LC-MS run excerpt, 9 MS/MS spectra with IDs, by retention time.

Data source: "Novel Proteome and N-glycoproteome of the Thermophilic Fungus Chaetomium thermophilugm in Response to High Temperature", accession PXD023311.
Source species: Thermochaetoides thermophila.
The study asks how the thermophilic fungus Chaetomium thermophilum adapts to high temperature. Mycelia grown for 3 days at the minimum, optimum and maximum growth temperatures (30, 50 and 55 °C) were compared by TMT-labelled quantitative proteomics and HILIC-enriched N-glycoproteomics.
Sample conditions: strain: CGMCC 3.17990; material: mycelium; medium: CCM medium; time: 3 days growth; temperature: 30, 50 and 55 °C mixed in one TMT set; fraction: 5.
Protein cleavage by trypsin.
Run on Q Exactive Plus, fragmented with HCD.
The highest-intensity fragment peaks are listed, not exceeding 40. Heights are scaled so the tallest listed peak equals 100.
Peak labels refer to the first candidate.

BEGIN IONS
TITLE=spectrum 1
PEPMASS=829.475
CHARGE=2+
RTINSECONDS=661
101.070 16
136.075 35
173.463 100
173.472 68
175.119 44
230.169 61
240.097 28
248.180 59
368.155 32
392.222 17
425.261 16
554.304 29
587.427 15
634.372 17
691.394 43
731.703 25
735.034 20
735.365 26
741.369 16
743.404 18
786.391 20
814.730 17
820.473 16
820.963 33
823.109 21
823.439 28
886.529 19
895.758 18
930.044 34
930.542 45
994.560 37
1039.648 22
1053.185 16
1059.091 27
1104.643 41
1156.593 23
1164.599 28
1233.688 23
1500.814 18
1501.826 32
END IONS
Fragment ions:
y1 175.119
tag ion 230.169
y3 425.261
y4 554.304
b1 587.427
parent-H2O(2+) 820.473
parent-NH3(2+) 820.963
b6 1104.643
b7 1233.688
Proposed sequence: [TMT6plex]-K[TMT6plex]VMTADEHLR
Confidence: very likely, 90%
PTMs: a TMT 6/10/11-plex tag on the N-terminus and a TMT 6/10/11-plex tag on K1; Bonds covered: 4 of 9; Species: Chaetomium thermophilum

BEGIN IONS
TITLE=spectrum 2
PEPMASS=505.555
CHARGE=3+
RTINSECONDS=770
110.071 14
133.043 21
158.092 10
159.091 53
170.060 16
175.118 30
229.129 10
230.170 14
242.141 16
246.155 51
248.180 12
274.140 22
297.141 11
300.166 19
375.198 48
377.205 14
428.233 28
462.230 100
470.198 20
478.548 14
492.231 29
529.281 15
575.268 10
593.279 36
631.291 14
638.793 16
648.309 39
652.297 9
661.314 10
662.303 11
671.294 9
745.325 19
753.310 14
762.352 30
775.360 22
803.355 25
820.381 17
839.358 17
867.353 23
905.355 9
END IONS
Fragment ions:
Imm-C(cam) 133.043
y1-NH3 158.092
Imm-W 159.091
y1 175.118
y2-NH3 229.129
tag ion 230.170
y2 246.155
y3 375.198
b1 377.205
b2-CH4SO 428.233
y4 462.230
b2 492.231
b3-CH4SO 529.281
b3-H2O 575.268
b3 593.279
y5 648.309
y6-NH3 745.325
b4 753.310
y6 762.352
b5-CH4SO 803.355
a5 839.358
b5 867.353
y7-NH3 905.355
Proposed sequence: [TMT6plex]-M[Oxidation]DTC[Carbamidomethyl]NWSEAR
Confidence: near certain, 99%
PTMs: a TMT 6/10/11-plex tag on the N-terminus, oxidation on M1 and carbamidomethylation on C4; Bonds covered: 9 of 9; Species: Chaetomium thermophilum

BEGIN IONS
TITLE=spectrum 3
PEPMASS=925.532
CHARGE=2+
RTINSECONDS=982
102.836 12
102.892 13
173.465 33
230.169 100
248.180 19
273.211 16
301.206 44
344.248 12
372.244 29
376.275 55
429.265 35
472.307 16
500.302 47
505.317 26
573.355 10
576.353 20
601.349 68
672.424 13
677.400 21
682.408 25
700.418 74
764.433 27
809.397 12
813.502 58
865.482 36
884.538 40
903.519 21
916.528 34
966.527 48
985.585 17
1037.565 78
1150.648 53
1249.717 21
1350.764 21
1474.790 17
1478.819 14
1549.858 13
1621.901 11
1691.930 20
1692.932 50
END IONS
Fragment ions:
tag ion 230.169
a1 273.211
b1 301.206
a2 344.248
b2 372.244
y1 376.275
b3 429.265
a4 472.307
b4 500.302
y2 505.317
a5 573.355
y3 576.353
b5 601.349
a6 672.424
y4 677.400
b6-H2O 682.408
b6 700.418
y5 764.433
b7 813.502
y6 865.482
b8 884.538
parent-H2O(2+) 916.528
y7 966.527
b9 985.585
y8 1037.565
y9 1150.648
y10 1249.717
y11 1350.764
b14 1474.790
y13 1478.819
y14 1549.858
Proposed sequence: [TMT6plex]-AAGATVIATTSTAEK[TMT6plex]
Confidence: near certain, 99%
PTMs: a TMT 6/10/11-plex tag on the N-terminus and a TMT 6/10/11-plex tag on K15; Bonds covered: 14 of 14; Species: Chaetomium thermophilum

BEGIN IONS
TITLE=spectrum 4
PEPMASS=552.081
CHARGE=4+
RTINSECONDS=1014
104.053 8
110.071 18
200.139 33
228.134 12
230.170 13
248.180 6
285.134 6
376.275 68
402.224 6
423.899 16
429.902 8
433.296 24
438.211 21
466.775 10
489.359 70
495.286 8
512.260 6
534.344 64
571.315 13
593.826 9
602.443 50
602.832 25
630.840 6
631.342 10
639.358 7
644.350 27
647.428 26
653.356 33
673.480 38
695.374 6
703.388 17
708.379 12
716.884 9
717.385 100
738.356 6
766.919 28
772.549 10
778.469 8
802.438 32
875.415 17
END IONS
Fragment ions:
QV-CO internal 200.139
QV internal 228.134
tag ion 230.170
y1 376.275
b4(2+) 466.775
y2 489.359
b5(2+) 495.286
b7-H2O(2+) 593.826
y3 602.443
b7(2+) 602.832
b8-H2O(2+) 644.350
b8(2+) 653.356
y4 673.480
b9-H2O(2+) 708.379
b9(2+) 717.385
b10(2+) 766.919
y5 772.549
b11(2+) 802.438
Proposed sequence: [TMT6plex]-EESK[TMT6plex]GNTTQVALIK[TMT6plex]
Confidence: near certain, 99%
PTMs: a TMT 6/10/11-plex tag on the N-terminus, a TMT 6/10/11-plex tag on K4 and a TMT 6/10/11-plex tag on K14; Bonds covered: 9 of 13; Species: Chaetomium thermophilum

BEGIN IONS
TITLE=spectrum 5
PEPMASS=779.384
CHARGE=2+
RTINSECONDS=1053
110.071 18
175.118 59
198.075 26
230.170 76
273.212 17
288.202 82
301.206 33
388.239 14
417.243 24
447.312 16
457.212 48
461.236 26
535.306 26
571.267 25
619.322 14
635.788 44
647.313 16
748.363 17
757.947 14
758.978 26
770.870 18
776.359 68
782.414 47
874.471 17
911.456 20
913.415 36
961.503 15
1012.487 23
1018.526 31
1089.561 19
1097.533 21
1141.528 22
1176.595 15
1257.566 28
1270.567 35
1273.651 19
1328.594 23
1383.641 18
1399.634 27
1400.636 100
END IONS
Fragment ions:
Imm-H 110.071
y1 175.118
tag ion 230.170
a1 273.212
y2 288.202
b1 301.206
y3 417.243
b5(2+) 457.212
b2 461.236
b7(2+) 571.267
a3 619.322
b8(2+) 635.788
b3 647.313
a4 748.363
parent-NH3(2+) 770.870
b4 776.359
y6 782.414
y7 911.456
b5 913.415
b6 1012.487
y8 1097.533
b7 1141.528
y9 1257.566
b8 1270.567
b9 1383.641
Proposed sequence: [TMT6plex]-AC[Carbamidomethyl]WEHVEEIR
Confidence: near certain, 99%
PTMs: a TMT 6/10/11-plex tag on the N-terminus and carbamidomethylation on C2; Bonds covered: 9 of 9; Species: Chaetomium thermophilum

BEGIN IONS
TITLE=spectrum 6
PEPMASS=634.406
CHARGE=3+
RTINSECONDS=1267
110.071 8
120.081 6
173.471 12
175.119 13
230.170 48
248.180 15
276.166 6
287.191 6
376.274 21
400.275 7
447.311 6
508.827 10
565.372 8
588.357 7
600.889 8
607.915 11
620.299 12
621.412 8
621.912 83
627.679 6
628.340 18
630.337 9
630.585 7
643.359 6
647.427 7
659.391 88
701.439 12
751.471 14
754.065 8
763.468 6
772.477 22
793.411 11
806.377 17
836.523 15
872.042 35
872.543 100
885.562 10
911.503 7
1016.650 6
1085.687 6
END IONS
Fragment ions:
tag ion 230.170
b1 287.191
y1 376.274
b2 400.275
y5(2+) 508.827
y6(2+) 565.372
b4 588.357
y7(2+) 600.889
b8(2+) 621.912
y4 659.391
b5 701.439
y10(2+) 751.471
b11(2+) 763.468
b6 772.477
b7 885.562
y5 1016.650
Proposed sequence: [TMT6plex]-GITSLALK[TMT6plex]PGEK[TMT6plex]
Confidence: near certain, 99%
PTMs: a TMT 6/10/11-plex tag on the N-terminus, a TMT 6/10/11-plex tag on K8 and a TMT 6/10/11-plex tag on K12; Bonds covered: 8 of 11; Species: Chaetomium thermophilum

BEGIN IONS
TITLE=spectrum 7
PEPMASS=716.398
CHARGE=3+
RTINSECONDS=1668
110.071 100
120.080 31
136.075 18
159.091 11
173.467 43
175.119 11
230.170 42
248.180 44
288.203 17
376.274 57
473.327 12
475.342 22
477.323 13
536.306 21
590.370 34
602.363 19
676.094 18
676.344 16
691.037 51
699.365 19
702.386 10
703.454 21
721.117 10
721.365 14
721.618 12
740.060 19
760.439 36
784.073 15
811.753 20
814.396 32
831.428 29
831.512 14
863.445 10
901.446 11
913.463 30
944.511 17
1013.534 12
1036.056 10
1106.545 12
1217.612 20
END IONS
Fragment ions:
tag ion 230.170
y1 376.274
y2 475.342
y3 590.370
b4 702.386
y4 703.454
b5 831.428
y5 831.512
b6 944.511
b7-H2O 1013.534
b9 1217.612
Proposed sequence: [TMT6plex]-LTEEELSEGVQLDVK[TMT6plex]
Confidence: near certain, 99%
PTMs: a TMT 6/10/11-plex tag on the N-terminus and a TMT 6/10/11-plex tag on K15; Bonds covered: 9 of 14; Species: Chaetomium thermophilum

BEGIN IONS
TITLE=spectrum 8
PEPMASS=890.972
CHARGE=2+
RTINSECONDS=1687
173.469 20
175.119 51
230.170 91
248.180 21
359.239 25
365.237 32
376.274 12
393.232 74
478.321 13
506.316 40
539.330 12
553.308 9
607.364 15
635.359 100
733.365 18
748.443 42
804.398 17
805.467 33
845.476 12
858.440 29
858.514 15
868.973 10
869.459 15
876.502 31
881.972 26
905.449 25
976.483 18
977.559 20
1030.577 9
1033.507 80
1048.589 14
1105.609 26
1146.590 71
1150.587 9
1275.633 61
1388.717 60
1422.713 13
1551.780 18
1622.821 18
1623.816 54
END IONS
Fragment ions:
y1 175.119
tag ion 230.170
y3 359.239
a1 365.237
b1 393.232
a2 478.321
b2 506.316
a3 607.364
b3 635.359
y7 733.365
b4 748.443
y8 804.398
b5 805.467
b6 876.502
parent-H2O(2+) 881.972
y9 905.449
y10 976.483
b8-H2O 1030.577
y11 1033.507
b8 1048.589
b9 1105.609
y12 1146.590
y13 1275.633
y14 1388.717
b12 1422.713
Proposed sequence: [TMT6plex]-YLELGATAGMGEALR
Confidence: near certain, 99%
PTMs: a TMT 6/10/11-plex tag on the N-terminus; Bonds covered: 11 of 14; Species: Chaetomium thermophilum

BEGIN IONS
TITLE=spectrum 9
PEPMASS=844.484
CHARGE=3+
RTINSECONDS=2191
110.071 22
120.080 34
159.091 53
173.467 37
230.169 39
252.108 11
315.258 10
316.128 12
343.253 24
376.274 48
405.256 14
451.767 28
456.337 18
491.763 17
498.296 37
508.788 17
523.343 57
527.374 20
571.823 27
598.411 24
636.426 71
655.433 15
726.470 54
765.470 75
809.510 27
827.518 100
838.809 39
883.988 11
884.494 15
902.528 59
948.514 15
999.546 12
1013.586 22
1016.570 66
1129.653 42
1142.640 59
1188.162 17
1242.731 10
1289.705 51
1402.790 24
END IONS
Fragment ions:
Imm-H 110.071
Imm-F 120.080
Imm-W 159.091
tag ion 230.169
NH internal 252.108
a1 315.258
WE internal 316.128
b1 343.253
y1 376.274
y5(2+) 451.767
b2 456.337
y6(2+) 508.788
y2 523.343
b3 527.374
b4 598.411
y3 636.426
b5 655.433
b6 726.470
y4 765.470
b7-H2O 809.510
b7 827.518
parent-NH3(3+) 838.809
b14(2+) 883.988
b14(2+) iso1 884.494
y5 902.528
b15(2+) 948.514
y6-NH3 999.546
b8 1013.586
y6 1016.570
y7 1129.653
b9 1142.640
y8 1242.731
b10 1289.705
b11 1402.790
Proposed sequence: [TMT6plex]-LLAAGATWEFIINHELFK[TMT6plex]
Confidence: near certain, 99%
PTMs: a TMT 6/10/11-plex tag on the N-terminus and a TMT 6/10/11-plex tag on K18; Bonds covered: 17 of 17; Species: Chaetomium thermophilum